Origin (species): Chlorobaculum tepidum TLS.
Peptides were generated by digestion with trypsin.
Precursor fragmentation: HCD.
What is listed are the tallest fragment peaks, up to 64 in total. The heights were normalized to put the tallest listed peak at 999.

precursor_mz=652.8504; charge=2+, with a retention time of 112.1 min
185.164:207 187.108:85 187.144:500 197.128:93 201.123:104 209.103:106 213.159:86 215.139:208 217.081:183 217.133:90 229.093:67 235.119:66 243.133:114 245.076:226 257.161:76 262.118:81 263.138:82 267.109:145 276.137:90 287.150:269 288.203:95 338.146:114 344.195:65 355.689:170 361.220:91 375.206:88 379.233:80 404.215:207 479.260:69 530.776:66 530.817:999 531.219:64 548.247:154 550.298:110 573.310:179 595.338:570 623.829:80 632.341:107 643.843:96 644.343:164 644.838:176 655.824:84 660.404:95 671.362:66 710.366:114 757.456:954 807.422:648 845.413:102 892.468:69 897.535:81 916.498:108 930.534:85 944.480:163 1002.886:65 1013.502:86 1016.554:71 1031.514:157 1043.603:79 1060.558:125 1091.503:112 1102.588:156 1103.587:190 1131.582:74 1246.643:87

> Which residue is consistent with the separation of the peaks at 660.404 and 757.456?
A residue mass of 97.053, that of proline (P), matches the observed gap of 97.052.

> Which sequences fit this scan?
DEFRPSLVSVR [99%]

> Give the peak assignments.
int LV-CO at 185.164, int VS at 187.108, int SL at 201.123, int LV at 213.159, a2 at 217.081, b2 at 245.076, y2-NH3 at 257.161, y3-NH3 at 344.195, y3 at 361.220, y7 2+ at 379.233, y9 2+ at 530.817, b4-NH3 at 531.219, b4 at 548.247, y10 2+ at 595.338, parent-H2O 2+ at 643.843, parent-NH3 2+ at 644.343, y6 at 660.404, y7 at 757.456, b7 at 845.413, b8 at 944.480, b9-H2O at 1013.502, b9 at 1031.514, y9-NH3 at 1043.603

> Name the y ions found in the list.
y3, y6, y7, y9 and y10.